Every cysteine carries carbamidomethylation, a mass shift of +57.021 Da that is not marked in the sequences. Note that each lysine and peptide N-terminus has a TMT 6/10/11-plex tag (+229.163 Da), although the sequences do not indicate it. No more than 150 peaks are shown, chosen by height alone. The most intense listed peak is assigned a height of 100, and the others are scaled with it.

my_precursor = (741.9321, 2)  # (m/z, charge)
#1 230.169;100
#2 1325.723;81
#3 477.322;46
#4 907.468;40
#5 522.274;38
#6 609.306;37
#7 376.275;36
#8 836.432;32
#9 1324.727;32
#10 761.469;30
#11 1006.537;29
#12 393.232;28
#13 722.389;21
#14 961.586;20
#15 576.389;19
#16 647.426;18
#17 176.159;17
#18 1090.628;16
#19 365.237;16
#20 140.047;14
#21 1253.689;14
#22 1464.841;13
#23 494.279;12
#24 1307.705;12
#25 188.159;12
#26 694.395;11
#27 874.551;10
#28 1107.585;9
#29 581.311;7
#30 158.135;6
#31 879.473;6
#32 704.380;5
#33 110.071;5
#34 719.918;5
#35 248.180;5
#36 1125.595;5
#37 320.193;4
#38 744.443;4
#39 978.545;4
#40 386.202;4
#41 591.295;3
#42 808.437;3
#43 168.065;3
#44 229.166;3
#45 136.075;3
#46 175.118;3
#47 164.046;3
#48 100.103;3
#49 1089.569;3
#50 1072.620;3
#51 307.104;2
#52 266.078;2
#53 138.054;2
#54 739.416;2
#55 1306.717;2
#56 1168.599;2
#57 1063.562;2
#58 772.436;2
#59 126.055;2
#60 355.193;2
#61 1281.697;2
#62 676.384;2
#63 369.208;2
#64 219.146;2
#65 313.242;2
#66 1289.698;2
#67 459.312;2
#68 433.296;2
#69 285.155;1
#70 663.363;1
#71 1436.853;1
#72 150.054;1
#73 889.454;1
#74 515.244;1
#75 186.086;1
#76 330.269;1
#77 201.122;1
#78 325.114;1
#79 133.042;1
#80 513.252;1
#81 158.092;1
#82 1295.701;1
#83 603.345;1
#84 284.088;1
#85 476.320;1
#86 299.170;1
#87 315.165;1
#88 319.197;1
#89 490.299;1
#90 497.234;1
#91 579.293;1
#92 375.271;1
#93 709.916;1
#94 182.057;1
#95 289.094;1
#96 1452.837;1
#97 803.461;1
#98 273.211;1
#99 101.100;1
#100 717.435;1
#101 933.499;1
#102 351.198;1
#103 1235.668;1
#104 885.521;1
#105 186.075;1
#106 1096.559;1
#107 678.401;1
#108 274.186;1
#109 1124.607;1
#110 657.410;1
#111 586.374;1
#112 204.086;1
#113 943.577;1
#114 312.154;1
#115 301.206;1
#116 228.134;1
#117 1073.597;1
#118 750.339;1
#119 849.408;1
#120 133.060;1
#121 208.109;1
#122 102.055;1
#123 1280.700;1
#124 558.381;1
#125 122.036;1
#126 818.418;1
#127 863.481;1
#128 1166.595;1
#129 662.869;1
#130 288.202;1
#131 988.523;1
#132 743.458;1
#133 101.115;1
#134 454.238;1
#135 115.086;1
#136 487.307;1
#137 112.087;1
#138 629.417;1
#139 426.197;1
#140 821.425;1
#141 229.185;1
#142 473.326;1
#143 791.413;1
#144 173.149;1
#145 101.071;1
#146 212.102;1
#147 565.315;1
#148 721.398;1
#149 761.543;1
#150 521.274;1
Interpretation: YESINAVTK - very strong, 99%
Modified residues: only the fixed ones | Elemental formula: C61[13C]8H113N13[15N]2O20 | Theoretical neutral mass: 1481.8495 Da | Intensity explained: 65% | Protein: Actin-related protein 3 (NEMVEDRAFT_v1g165941, A7S3B3) | Residues whose order the peaks leave open: none
Annotation: 230.169 [tag ion] | 477.322 [y2] | 907.468 [b6] | 522.274 [b2] | 609.306 [b3] | 376.275 [y1] | 836.432 [b5] | 761.469 [y5] | 1006.537 [b7] | 393.232 [b1] | 722.389 [b4] | 961.586 [y7] | 576.389 [y3] | 647.426 [y4] | 1090.628 [y8] | 365.237 [a1] | 494.279 [a2] | 694.395 [a4] | 874.551 [y6] | 1107.585 [b8] | 581.311 [a3] | 879.473 [a6] | 704.380 [b4-H2O] | 744.443 [y5-NH3] | 978.545 [a7] | 386.202 [internal SINA] | 591.295 [b3-H2O] | 808.437 [a5] | 136.075 [imm Y] | 1089.569 [b8-H2O] | 1072.620 [y8-H2O] | 459.312 [y2-H2O] | 285.155 [internal NAV] | 889.454 [b6-H2O] | 186.086 [internal NA] | 201.122 [internal SI] | 158.092 [internal NA-CO] | 299.170 [internal INA] | 315.165 [internal SIN] | 943.577 [y7-H2O] | 228.134 [internal IN] | 1073.597 [y8-NH3] | 102.055 [imm E] | 558.381 [y3-H2O] | 818.418 [b5-H2O] | 988.523 [b7-H2O] | 629.417 [y4-H2O]

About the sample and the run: Sample organism: Nematostella vectensis. Recorded for this sample: material: decellularized mesoglea (extracellular matrix). The digestion used trypsin. Acquisition instrument: Q Exactive.